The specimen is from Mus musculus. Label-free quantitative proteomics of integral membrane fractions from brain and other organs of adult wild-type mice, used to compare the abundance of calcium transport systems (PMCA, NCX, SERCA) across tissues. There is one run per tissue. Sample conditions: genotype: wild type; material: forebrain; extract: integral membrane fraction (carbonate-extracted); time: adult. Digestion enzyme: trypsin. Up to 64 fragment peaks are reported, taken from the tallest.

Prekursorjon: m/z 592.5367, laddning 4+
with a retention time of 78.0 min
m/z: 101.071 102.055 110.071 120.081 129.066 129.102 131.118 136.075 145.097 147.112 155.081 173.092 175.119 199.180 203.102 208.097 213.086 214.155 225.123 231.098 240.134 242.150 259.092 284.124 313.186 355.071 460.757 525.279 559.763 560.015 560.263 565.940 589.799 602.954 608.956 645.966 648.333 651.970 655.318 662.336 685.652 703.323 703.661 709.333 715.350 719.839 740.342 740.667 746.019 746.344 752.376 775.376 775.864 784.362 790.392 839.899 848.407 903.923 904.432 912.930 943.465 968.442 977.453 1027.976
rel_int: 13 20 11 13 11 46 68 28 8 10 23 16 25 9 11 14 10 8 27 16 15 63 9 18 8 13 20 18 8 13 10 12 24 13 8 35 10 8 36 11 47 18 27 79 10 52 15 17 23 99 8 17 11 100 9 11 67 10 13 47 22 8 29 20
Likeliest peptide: LQATEEKEEMEELQAYNRR
Confidence: confident, 99%
PTMs: none; Precursor mass error: +0.2 ppm; Bonds covered: 12 of 18; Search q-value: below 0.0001; Source protein: Adenylate cyclase type 5 (Adcy5, P84309); Precursor neutral mass: 2366.118 Da
Fragment ions: {"y12^2+": 784.362, "y17^3+": 709.333, "y13^2+": 848.407, "b2": 242.150, "y11^2+": 719.839, "y16^3+": 685.652, "y14^2+": 912.930, "y10^2+": 655.318, "y15^2+": 977.453, "imm. Y": 136.075, "b2-NH3": 225.123, "y1": 175.119, "y9^2+": 589.799, "int AT-H2O": 155.081, "imm. E": 102.055, "y7^2+": 460.757, "y16^2+": 1027.976, "y8^2+": 525.279, "int AT": 173.092, "int TE": 231.098, "imm. Q": 101.071, "y14-H2O^2+ isotope": 904.432, "y13^3+": 565.940, "y13-NH3^2+": 839.899, "int TE-CO": 203.102, "y5-NH3": 662.336, "y14-H2O^2+": 903.923, "int TE-H2O": 213.086, "int EE": 259.092, "y6-NH3": 790.392, "y15^3+": 651.970, "y15-H2O^2+": 968.442, "a2": 214.155, "b3": 313.186, "int AT-CO": 145.097, "y14^3+": 608.956}